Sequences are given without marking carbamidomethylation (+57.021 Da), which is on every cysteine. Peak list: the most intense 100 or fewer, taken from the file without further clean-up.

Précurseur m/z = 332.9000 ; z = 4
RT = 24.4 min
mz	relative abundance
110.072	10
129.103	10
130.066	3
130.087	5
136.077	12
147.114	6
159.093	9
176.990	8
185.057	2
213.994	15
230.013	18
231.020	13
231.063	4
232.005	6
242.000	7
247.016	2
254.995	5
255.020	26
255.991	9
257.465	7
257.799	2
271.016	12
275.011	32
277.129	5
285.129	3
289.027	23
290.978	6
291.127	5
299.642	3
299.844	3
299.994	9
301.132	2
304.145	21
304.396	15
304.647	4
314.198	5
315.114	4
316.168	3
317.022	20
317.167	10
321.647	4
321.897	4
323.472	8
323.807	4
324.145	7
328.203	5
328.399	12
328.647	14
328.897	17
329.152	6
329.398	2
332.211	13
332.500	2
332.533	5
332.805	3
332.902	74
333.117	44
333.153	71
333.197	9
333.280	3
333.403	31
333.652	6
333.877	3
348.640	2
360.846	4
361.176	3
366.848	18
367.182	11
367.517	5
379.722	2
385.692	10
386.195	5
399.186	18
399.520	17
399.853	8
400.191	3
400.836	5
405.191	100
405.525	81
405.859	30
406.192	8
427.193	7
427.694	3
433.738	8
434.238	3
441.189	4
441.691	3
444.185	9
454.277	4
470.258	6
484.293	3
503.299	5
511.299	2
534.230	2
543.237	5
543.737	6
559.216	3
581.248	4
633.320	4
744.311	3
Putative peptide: N[+0.9840]DRGDHYHWK
Conf.: probable
Not ruled out: none found
Modifications: deamidation on N1 | Chemical formula: C58H77N19O18 | Explained intensity: 57% | Protein match: EF-hand domain-containing protein 1 (EFHC1, Q5JVL4) | Protein positions: 157-166 | Precursor neutral mass: 1327.571 Da | Residues whose order the peaks leave open: R3-G4, H8-W9
Annotated peaks: 110.072 imm. H | 129.103 y(1)-H2O | 130.087 y(1)-NH3 | 136.077 imm. Y | 147.114 y(1) | 159.093 imm. W | 231.063 b(2) | 257.465 y(5)+++ | 257.799 y(5)+++ isotope | 304.145 y(9)++++ | 304.396 y(9)++++ isotope | 304.647 y(9)++++ 2nd isotope | 316.168 y(2)-NH3 | 317.167 y(4)++ | 328.399 precursor-H2O++++ | 328.647 precursor-NH3++++ | 328.897 precursor-NH3++++ isotope | 332.902 precursor++++ | 333.153 precursor++++ isotope | 333.403 precursor++++ 2nd isotope | 333.652 precursor++++ 3rd isotope | 348.640 b(6)++ | 366.848 y(8)+++ | 367.182 y(8)+++ isotope | 367.517 y(8)+++ 2nd isotope | 385.692 y(5)++ | 386.195 y(5)++ isotope | 405.191 y(9)+++ | 405.525 y(9)+++ isotope | 405.859 y(9)+++ 2nd isotope | 406.192 y(9)+++ 3rd isotope | 444.185 b(4) | 470.258 y(3) | 559.216 b(5) | 633.320 y(4)

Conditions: Species: Homo sapiens. Cleaved with trypsin. Fragmentation used: HCD.